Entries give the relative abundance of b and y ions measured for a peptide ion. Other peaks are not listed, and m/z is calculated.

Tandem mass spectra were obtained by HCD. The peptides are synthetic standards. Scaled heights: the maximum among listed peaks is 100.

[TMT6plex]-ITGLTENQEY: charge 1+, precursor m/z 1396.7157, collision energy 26
343.25	16	b1
444.30	16	b2
501.32	10	b3
553.23	2	y4
614.41	38	b4
715.46	34	b5
783.32	3	y6
844.50	62	b6
953.42	3	y8
958.54	50	b7
1054.47	20	y9
1086.60	58	b8
1215.64	100	b9

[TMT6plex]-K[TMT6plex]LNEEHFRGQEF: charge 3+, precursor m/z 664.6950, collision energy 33
166.09	22	y1
294.22	38	b1++
295.13	3	y2
350.76	31	b2++
407.78	44	b3++
460.72	13	y7++
472.30	62	b4++
525.24	6	y8++
536.82	100	b5++
587.43	10	b1
605.35	79	b6++
636.31	17	y5
678.89	30	b7++
783.38	34	y6
785.45	10	b9++
814.56	5	b3
849.48	13	b10++
914.00	6	b11++
920.44	57	y7
943.60	5	b4
1049.48	21	y8
1072.64	12	b5
1178.52	10	y9
1292.57	12	y10
1405.65	10	y11

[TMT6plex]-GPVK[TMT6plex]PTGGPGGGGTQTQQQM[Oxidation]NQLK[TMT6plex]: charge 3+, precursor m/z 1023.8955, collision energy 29
287.19	17	b1
376.28	100	y1
420.79	47	b4++
483.31	17	b3
489.36	53	y2
519.84	13	b6++
548.35	10	b7++
567.81	3	y7++
576.86	30	b8++
617.42	23	y3
631.84	3	y8++
653.90	13	b10++
682.41	17	b11++
710.92	17	b12++
731.46	47	y4
739.43	17	b13++
789.95	30	b14++
840.57	63	b4
853.98	60	b15++
878.50	27	y5
904.51	37	b16++
959.49	30	y16++
968.54	50	b17++
1006.56	27	y6
1032.57	47	b18++
1038.67	13	b6
1095.69	13	b7
1096.59	33	b19++
1115.56	7	y20++
1134.61	23	y7
1152.71	27	b8
1170.11	7	b20++
1227.13	7	b21++
1262.67	20	y8
1291.16	7	b22++
1294.19	7	y21++
1306.79	10	b10
1347.71	7	b23++
1363.72	20	y9
1392.25	3	y23++
1477.85	7	b13
1578.90	10	b14
1706.96	10	b15
1936.07	3	b17

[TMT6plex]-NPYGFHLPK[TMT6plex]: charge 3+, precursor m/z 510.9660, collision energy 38
237.17	6	y2++
344.21	16	b1
362.24	1	y4++
376.28	18	y1
441.27	1	b2
473.24	15	b6++
473.33	100	y2
586.41	7	y3
604.33	3	b3
661.35	19	b4
808.42	34	b5
945.48	2	b6

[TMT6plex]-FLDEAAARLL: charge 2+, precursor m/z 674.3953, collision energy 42
132.10	6	y1
245.19	19	y2
377.24	80	b1
401.29	12	y3
472.32	9	y4
490.32	28	b2
543.36	11	y5
552.31	29	b8++
605.35	100	b3
608.85	2	b9++
614.40	42	y6
734.39	74	b4
743.44	83	y7
805.43	67	b5
858.47	25	y8
876.47	46	b6
947.50	19	b7
971.55	21	y9

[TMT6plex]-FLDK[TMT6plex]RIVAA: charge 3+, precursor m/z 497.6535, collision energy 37
161.09	9	y2
260.16	1	y3
373.24	1	y4
377.24	12	b1
443.81	100	y6++
481.81	10	b4++
490.32	10	b2
501.32	2	y7++
529.35	1	y5
557.86	3	y8++
605.35	26	b3

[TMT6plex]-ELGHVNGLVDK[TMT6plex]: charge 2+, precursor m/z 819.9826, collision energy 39
359.21	54	b1
376.28	100	y1
440.25	2	b6++
468.76	5	b7++
472.30	30	b2
491.30	31	y2
525.30	2	b8++
529.32	41	b3
555.83	5	y8++
584.34	2	y9++
590.37	23	y3
632.35	2	b10++
640.88	4	y10++
666.38	62	b4
703.46	7	y4
760.48	27	y5
765.45	28	b5
874.52	45	y6
879.49	18	b6
936.51	12	b7
973.59	25	y7
1049.59	12	b8
1110.65	9	y8
1148.66	11	b9
1167.67	16	y9
1263.69	24	b10
1280.75	10	y10

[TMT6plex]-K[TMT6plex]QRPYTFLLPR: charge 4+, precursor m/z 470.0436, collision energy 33
175.12	81	y1
272.17	72	y2
291.20	20	b3+++
294.22	25	b1++
358.25	25	b2++
377.91	13	b5+++
385.26	68	y3
411.59	27	b6+++
436.30	26	b3++
460.61	47	b7+++
498.34	100	y4
536.00	18	b9+++
568.35	15	b10+++
616.88	19	b6++
645.41	77	y5
645.87	9	y10++
690.41	70	b7++
746.46	40	y6
746.96	71	b8++
803.50	10	b9++
909.52	10	y7
1006.57	16	y8

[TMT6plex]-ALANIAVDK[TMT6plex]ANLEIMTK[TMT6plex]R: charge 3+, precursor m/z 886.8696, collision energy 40
175.12	71	y1
301.21	100	b1
414.29	64	b2
439.28	5	y5++
485.33	46	b3
532.38	8	y2
599.37	86	b4
633.42	6	y3
677.93	14	b9++
712.46	31	b5
713.45	14	b10++
764.47	11	y4
770.47	9	b11++
783.49	29	b6
831.51	35	y10++
882.56	8	b7
891.53	8	b13++
948.07	4	b14++
997.59	20	b8
1006.59	9	y6
1030.62	4	y14++
1087.64	5	y15++
1119.68	7	y7
1123.16	5	y16++
1179.70	5	y17++
1233.72	9	y8
1304.76	8	y9

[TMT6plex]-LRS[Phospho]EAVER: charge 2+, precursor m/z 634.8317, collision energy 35
175.12	100	y1
304.16	12	y2
343.25	10	b1
398.20	2	b4++
403.23	8	y3
433.72	4	b5++
474.27	25	y4
483.25	4	b6++
499.36	18	b2
547.78	7	b7++
603.31	16	y5
770.31	3	y6
795.40	2	b4
866.43	2	b5
965.50	1	b6
1094.54	4	b7

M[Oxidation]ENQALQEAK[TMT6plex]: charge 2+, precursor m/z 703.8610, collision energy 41
277.09	44	b2
376.28	71	y1
391.13	32	b3
447.31	82	y2
519.19	15	b4
576.36	64	y3
704.41	100	y4
817.50	68	y5
888.54	25	y6

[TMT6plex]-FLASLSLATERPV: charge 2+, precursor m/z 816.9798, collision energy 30
215.14	18	y2
371.24	15	y3
377.24	38	b1
490.32	28	b2
561.36	18	b3
601.33	6	y5
648.39	13	b4
672.37	9	y6
709.91	100	b11++
761.48	15	b5
785.45	6	y7
848.51	8	b6
872.48	15	y8
961.59	3	b7
985.57	7	y9
1032.63	9	b8
1072.60	16	y10
1133.68	4	b9
1143.64	22	y11
1256.72	20	y12
1262.72	4	b10
1418.82	2	b11